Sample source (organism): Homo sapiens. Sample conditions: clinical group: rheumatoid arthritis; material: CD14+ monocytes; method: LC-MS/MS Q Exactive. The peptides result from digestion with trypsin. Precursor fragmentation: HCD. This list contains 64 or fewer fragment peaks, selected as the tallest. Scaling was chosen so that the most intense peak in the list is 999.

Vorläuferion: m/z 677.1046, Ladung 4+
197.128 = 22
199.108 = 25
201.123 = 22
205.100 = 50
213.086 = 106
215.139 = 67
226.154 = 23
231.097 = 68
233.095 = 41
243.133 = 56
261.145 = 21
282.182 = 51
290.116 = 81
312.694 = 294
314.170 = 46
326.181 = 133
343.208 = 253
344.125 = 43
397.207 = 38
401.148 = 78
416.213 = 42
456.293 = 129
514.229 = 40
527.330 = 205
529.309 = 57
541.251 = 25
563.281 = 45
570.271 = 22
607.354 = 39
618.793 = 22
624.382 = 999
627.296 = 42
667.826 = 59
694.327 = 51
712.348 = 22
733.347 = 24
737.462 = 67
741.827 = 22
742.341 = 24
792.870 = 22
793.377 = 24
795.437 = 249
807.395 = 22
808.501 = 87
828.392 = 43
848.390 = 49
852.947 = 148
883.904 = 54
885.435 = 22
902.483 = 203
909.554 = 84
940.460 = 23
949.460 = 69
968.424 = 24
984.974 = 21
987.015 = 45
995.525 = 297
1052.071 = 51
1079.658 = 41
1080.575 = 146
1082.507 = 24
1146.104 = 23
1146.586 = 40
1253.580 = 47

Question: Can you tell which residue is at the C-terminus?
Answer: That is arginine (R).

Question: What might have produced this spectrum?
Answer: ALETMGLWVDC(+57.02)RGHGLTALPALPAR - 99%

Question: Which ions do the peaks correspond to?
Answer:
LT-H2O internal 197.13
TM-CO internal 205.10
ET-H2O internal 213.09
LT internal 215.14
ET internal 231.10
TM internal 233.10
LE internal 243.13
ALP internal 282.18
TMG internal 290.12
y(6)(2+) 312.69
b(3) 314.17
y(3)-NH3 326.18
y(3) 343.21
b(4)-H2O 397.21
y(4) 456.29
y(5) 527.33
y(6)-NH3 607.35
y(6) 624.38
y(7) 737.46
y(15)(2+) 795.44
y(8) 808.50
y(16)(2+) 852.95
y(17)(2+) 902.48
y(9) 909.55
b(17)-H2O(2+) 940.46
b(17)(2+) 949.46
b(18)(2+) 984.97
y(18)-NH3(2+) 987.02
y(18)(2+) 995.53
y(19)(2+) 1052.07
y(11) 1079.66
y(20)(2+) 1080.58
y(21)(2+) 1146.10

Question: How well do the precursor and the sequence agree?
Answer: Since the calculated m/z is 677.1058, the error works out to -1.8 ppm.

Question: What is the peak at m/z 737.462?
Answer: m/z 737.462 is labelled y(7), which refers to the last 7 residues (LPALPAR), charge 1+.